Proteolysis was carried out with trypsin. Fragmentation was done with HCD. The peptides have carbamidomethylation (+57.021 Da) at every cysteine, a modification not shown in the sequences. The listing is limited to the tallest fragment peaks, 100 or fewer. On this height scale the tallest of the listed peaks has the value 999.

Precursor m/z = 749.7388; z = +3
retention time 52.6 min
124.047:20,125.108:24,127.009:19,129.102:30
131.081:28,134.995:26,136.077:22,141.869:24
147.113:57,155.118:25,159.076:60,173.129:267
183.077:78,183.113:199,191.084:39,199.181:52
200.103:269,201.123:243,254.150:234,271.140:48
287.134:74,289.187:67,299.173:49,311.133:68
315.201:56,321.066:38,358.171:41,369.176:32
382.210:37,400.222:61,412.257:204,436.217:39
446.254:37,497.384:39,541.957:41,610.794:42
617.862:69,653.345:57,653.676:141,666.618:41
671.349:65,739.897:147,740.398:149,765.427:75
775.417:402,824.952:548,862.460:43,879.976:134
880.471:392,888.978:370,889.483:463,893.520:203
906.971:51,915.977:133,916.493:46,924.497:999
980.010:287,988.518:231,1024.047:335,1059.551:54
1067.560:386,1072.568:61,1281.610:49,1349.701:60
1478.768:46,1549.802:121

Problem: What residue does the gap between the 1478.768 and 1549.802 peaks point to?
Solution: The spacing comes out at 71.034. That corresponds to alanine (A), residue mass 71.037.

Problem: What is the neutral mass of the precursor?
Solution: 2246.195 Da. Working: subtract the proton mass 1.00728 from the m/z, then multiply by 3.

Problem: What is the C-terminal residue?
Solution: K (lysine).

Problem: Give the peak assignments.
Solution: y1-18 (129.102), int(SA-28) (131.081), immonium Y (136.077), y1 (147.113), int(SA) (159.076), a2 (173.129), b2-18 (183.113), int(AQ) (200.103), b2 (201.123), b3-18 (254.150), int(AQA) (271.140), int(SAQ) (287.134), int(AQV) (299.173), int(SAQA) (358.171), b4-18 (382.210), b4 (400.222), y4 (446.254), y10(2+) (617.862), y12(2+) (739.897), y12(2+)+i (740.398), y6 (765.427), y13(2+) (775.417), y14(2+) (824.952), y15-18(2+) (879.976), y15-17(2+) (880.471), y15(2+) (888.978), y15(2+)+i (889.483), y7 (893.520), y16-17(2+) (915.977), y16(2+) (924.497), y17-17(2+) (980.010), y17(2+) (988.518), y18(2+) (1024.047), y19(2+) (1067.560), y12 (1478.768), y13 (1549.802)

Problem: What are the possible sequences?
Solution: {"LSAQAQVAEDILDKYRN[Deamidated]AIK": "almost certain, 99%"}

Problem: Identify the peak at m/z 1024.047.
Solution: m/z 1024.047 is y18(2+): the last 18 residues (AQAQVAEDILDKYRNAIK), charge 2+.

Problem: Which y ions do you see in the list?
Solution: y1, y4, y6, y7, y10, y12, y13, y14, y15, y16, y17, y18 and y19.

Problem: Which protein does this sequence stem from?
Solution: GTPase-activating protein and VPS9 domain-containing protein 1 (GAPVD1, Q14C86), residues 1022 to 1041.

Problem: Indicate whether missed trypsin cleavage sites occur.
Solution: n = 2; after K14 and R16.